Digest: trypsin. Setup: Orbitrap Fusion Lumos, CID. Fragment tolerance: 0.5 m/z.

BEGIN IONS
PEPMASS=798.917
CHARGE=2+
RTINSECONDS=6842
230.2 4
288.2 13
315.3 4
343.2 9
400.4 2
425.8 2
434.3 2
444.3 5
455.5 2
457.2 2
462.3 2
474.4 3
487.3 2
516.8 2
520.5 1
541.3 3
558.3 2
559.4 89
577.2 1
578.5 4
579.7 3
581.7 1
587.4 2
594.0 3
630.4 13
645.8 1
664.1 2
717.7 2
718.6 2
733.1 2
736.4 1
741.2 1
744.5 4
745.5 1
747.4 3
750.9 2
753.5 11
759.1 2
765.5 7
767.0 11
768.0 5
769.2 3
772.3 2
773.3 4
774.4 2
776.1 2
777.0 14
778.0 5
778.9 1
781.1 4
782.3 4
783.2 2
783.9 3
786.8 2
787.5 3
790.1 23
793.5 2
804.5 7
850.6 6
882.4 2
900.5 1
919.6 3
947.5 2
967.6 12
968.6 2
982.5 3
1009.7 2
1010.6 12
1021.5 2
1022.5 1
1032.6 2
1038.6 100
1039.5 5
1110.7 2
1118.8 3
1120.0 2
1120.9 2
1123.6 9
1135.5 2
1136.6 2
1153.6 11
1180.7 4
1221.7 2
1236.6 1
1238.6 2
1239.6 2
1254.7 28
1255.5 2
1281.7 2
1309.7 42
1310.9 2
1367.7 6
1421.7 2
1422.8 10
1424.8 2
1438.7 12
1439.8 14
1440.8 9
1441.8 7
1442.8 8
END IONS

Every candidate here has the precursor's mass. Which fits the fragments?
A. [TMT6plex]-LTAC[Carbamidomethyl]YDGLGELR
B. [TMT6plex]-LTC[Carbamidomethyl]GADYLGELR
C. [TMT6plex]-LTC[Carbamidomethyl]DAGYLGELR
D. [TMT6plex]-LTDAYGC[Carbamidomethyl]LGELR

Chosen: D ([TMT6plex]-LTDAYGC[Carbamidomethyl]LGELR).

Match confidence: very high, 99%
Labelled peaks: 1038.6 = y9, 559.4 = b3, 1309.7 = b10, 1254.7 = y11, 790.1 = precursor-H2O(2+), 288.2 = y2, 630.4 = b4, 967.6 = y8, 1010.6 = b7, 1153.6 = y10, 1422.8 = b11, 1123.6 = b8, 343.2 = b1, 765.5 = a5, 804.5 = y7, 850.6 = b6, 444.3 = b2, 1039.5 = y9 M+1, 315.3 = a1, 1180.7 = b9, 747.4 = y6, 474.4 = y4, 787.5 = y7-NH3, 541.3 = b3-H2O, 400.4 = y3-NH3, 1021.5 = y9-NH3, 587.4 = y5, 1281.7 = a10, 1135.5 = y10-H2O, 1255.5 = y11 M+1, 1310.9 = b10 M+1, 968.6 = y8 M+1, 1022.5 = y9-NH3 M+1